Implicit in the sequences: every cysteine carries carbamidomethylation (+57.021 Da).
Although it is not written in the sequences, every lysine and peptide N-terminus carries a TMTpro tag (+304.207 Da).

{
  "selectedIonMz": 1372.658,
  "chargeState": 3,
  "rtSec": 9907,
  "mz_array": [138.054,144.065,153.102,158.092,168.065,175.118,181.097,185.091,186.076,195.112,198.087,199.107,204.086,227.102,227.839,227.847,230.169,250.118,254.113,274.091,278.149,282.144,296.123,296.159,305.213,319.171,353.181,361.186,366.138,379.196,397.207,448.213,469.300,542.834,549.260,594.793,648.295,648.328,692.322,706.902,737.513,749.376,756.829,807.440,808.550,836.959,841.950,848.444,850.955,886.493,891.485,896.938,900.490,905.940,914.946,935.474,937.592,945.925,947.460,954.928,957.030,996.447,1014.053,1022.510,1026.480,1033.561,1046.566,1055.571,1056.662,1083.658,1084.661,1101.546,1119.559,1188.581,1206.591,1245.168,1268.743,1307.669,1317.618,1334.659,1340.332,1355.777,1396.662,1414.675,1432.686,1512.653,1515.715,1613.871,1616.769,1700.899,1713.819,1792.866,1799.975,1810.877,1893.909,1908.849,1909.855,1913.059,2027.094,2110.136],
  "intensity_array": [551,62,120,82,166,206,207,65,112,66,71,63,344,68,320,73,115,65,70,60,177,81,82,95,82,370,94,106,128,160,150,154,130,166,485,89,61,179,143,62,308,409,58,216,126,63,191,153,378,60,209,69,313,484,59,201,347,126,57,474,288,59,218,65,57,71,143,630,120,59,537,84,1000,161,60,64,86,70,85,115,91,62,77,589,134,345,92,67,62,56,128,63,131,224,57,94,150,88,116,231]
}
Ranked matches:
#1 KAEFPSSGSNSVLNT(ph)PPTTPES(ph)PSSVTVTEGSR: 0.98
Molecular formula: C157[13C]14H279N41[15N]4O67P2
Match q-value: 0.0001
Neutral mass: 4114.952 Da
Explained peaks: 1119.559 is y11 | 1055.571 is b15-H3PO4++ | 1414.675 is y14-H3PO4 | 1084.661 is b4 | 549.260 is y5 | 905.940 is y18-H3PO4++ | 954.928 is y18++ | 749.376 is y7 | 850.955 is b11++ | 319.171 is y3 | 937.592 is b3 | 1512.653 is y14 | 900.490 is b12++ | 737.513 is b1 | 957.030 is b13++ | 2110.136 is b15-H3PO4 | 1810.877 is y18-H3PO4 | 1014.053 is b14++ | 807.440 is b10++ | 891.485 is b12-H2O++ | 181.097 is int PT-H2O | 175.118 is y1 | 935.474 is y9 | 841.950 is b11-H2O++ | 648.328 is y6 | 278.149 is int PPT-H2O | 542.834 is b4++ | 1188.581 is y12-H3PO4 | 448.213 is y4 | 848.444 is y8 | 1909.855 is y18 isotope | 397.207 is int PPTT | 1799.975 is b12 | 469.300 is b3++ | 1713.819 is y17-H3PO4 | 808.550 is b2 | 945.925 is y18-H2O++ | 1056.662 is a4 | 2027.094 is b14 | 296.159 is int PPT | 1908.849 is y18 | 1515.715 is y15-H3PO4 | 594.793 is y12-H3PO4++ | 1913.059 is b13 | 1268.743 is b6 | 1317.618 is y13-H3PO4 | 1101.546 is y11-H2O | 158.092 is y1-NH3 | 305.213 is whole tag | 227.102 is int PE | 1613.871 is b10 | 195.112 is int PP | 1022.510 is y10 | 185.091 is int PS | 199.107 is int PT | 1355.777 is b7 | 1616.769 is y16-H3PO4 | 706.902 is b8++ | 996.447 is y19-H3PO4++ | 756.829 is y14++ | 1700.899 is b11

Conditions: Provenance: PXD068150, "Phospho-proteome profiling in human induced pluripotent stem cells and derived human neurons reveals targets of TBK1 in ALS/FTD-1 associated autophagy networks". This one is from Homo sapiens. Recorded for this sample: method: TMTpro 18-plex, Orbitrap HCD MS2. Peptides were produced with trypsin as the protease. Fragmented using HCD.